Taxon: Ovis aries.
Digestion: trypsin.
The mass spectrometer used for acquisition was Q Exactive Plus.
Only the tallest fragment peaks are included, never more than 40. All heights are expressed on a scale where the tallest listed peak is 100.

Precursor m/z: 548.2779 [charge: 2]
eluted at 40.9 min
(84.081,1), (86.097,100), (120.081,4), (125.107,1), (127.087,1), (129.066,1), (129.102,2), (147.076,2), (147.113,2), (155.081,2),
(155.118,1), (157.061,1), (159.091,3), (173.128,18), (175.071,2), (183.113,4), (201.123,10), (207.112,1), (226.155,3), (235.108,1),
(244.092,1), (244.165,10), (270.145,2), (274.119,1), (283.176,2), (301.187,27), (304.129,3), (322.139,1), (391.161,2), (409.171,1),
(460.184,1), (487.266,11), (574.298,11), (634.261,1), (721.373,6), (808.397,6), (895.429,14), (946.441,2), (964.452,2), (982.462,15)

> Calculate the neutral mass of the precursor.
Mass (neutral) 1094.541 Da, computed as (m/z − 1.00728) × 2.

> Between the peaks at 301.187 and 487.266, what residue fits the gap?
The residue matching the gap of 186.079 is tryptophan (W), residue mass 186.079.

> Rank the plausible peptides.
ISSSFSWGPK, secure

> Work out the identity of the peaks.
147.113	y1
244.165	y2
301.187	y3
487.266	y4
574.298	y5
721.373	y6
808.397	y7
895.429	y8
982.462	y9
201.123	b2
129.102	y1-H2O
226.155	y2-H2O
283.176	y3-H2O
964.452	y9-H2O
183.113	b2-H2O
270.145	b3-H2O
173.128	a2
127.087	GP-CO internal
147.076	SS-CO internal
155.081	GP internal
157.061	SS-H2O internal
175.071	SS internal
207.112	SF-CO internal
235.108	SF internal
274.119	SW internal
304.129	SSF-H2O internal
322.139	SSF internal
409.171	SSSF internal
84.081	imm K-NH3
86.097	imm L/I
120.081	imm F
159.091	imm W

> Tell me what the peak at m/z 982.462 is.
m/z 982.462 is y9: the last 9 residues (SSSFSWGPK), charge 1+.

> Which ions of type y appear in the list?
y1, y2, y3, y4, y5, y6, y7, y8 and y9.

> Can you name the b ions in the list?
b2.

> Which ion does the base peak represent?
m/z 86.097 is imm L/I: the immonium ion of leucine or isoleucine.